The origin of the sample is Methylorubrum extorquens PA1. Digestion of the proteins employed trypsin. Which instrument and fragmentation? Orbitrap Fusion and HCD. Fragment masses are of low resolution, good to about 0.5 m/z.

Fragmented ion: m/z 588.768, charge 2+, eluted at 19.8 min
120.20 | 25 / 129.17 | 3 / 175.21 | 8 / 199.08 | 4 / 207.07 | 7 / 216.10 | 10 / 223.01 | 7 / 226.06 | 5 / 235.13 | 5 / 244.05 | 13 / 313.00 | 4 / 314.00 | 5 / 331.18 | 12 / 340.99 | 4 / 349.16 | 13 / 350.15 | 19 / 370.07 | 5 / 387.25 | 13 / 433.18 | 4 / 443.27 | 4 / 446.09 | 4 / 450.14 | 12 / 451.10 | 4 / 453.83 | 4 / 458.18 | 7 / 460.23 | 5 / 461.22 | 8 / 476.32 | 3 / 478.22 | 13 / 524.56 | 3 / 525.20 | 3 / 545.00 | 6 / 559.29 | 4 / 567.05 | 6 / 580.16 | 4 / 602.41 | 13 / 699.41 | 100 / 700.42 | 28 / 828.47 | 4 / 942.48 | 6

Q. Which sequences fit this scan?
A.
1. FSNEPGSAPDR, high, 99%

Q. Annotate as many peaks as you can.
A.
m/z 175.21: y1
m/z 387.25: y3
m/z 458.18: y4
m/z 602.41: y6
m/z 699.41: y7
m/z 350.15: y7^2
m/z 828.47: y8
m/z 942.48: y9
m/z 235.13: b2
m/z 349.16: b3
m/z 478.22: b4
m/z 331.18: b3-18
m/z 460.23: b4-18
m/z 461.22: b4-17
m/z 207.07: a2
m/z 450.14: a4
m/z 700.42: y7 M+1

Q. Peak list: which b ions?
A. b2, b3 and b4.

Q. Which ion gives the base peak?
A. Peak m/z 699.41 -> y7: the last 7 residues (PGSAPDR), charge 1+.